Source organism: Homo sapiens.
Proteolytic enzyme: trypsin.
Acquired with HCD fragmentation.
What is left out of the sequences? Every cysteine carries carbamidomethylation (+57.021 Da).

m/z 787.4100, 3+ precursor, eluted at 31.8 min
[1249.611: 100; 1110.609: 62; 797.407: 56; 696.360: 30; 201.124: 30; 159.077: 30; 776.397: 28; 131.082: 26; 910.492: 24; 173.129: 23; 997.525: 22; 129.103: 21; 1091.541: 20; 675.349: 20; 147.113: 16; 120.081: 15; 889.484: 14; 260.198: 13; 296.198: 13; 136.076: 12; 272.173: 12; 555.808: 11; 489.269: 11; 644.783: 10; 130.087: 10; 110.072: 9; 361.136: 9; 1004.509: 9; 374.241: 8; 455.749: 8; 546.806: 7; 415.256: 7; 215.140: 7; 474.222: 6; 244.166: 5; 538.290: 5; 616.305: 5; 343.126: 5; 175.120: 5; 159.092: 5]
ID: (carb)-NPDQRKESLCISITVSKVDK
Probability correct: 60%
Could also be: NLDNFLMALLYYLSHYLEK, 15%; other, 25%
Assigned peaks, assuming the first: 147.11 is y1, 129.10 is y1-H2O, 130.09 is y1-NH3